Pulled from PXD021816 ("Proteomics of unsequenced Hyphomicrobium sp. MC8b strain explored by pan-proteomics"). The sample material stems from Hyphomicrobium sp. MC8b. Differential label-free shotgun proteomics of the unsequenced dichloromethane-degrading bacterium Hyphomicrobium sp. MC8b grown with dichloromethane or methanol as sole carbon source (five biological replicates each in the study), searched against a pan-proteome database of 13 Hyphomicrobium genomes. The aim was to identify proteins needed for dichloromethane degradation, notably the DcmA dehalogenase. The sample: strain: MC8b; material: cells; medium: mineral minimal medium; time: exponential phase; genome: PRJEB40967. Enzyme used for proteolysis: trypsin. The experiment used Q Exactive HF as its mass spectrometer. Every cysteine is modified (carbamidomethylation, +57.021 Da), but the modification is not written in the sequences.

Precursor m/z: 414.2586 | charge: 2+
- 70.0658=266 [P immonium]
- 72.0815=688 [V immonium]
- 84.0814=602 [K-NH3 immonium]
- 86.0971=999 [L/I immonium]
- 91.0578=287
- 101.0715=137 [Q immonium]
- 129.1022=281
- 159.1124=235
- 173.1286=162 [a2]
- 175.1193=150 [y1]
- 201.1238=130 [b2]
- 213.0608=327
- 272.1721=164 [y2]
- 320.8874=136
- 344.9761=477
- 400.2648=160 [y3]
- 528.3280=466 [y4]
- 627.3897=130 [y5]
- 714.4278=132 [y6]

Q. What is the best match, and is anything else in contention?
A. LSVQKPR (very strong)